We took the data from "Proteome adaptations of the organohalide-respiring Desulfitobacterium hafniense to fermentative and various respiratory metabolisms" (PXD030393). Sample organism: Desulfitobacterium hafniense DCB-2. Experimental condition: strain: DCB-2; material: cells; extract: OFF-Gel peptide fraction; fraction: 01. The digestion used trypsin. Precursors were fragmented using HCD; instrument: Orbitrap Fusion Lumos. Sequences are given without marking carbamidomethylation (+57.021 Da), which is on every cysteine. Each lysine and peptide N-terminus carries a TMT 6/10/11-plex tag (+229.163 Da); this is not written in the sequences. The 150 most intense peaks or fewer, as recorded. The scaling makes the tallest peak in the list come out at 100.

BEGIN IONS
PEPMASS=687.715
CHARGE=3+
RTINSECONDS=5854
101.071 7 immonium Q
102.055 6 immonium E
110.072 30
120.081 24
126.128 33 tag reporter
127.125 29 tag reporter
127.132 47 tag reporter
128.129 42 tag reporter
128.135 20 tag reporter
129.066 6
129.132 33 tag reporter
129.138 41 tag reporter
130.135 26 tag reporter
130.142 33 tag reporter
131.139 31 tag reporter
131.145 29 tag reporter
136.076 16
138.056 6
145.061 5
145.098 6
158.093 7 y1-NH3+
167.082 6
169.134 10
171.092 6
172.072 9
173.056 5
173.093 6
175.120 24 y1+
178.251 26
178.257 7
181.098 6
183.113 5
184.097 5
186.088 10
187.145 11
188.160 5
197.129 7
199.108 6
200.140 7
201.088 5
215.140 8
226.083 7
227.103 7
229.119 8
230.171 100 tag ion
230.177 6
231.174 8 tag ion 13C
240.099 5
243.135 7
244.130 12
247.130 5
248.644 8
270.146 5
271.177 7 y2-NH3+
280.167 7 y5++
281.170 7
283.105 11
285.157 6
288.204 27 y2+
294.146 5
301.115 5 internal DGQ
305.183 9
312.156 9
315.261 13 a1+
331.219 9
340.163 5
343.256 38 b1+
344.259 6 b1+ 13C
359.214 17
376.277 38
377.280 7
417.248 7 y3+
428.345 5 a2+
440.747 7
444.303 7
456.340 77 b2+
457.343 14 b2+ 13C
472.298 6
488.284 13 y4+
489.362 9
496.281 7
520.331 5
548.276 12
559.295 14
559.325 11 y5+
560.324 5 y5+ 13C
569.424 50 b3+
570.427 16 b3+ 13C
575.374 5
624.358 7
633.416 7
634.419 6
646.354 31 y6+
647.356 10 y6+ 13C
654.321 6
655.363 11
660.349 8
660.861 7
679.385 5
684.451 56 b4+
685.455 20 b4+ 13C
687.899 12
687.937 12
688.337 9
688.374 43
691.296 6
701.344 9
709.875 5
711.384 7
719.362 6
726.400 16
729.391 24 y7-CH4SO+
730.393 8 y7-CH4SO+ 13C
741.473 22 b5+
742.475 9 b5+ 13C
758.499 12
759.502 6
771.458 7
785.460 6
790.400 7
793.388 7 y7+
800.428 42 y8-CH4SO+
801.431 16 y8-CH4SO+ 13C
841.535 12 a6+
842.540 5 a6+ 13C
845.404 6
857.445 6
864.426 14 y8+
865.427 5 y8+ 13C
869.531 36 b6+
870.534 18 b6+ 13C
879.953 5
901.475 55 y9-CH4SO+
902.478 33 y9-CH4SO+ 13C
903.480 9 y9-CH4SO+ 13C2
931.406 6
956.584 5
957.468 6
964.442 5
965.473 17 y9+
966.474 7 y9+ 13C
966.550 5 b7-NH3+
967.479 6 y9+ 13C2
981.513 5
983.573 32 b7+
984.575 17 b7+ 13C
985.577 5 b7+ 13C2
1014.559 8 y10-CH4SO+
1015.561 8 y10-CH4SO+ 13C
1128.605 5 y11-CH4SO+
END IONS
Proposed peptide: IIIDGQNLTAM(+15.99)SAAELR
Conf.: 0.99
Modifications: oxidation on M11; Monoisotopic mass: 2060.1139 Da; Share of listed intensity explained: 64%; Bond coverage: 16 of 16; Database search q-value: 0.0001; Protein's organism: Desulfitobacterium hafniense; Order not fixed by the main ion series: none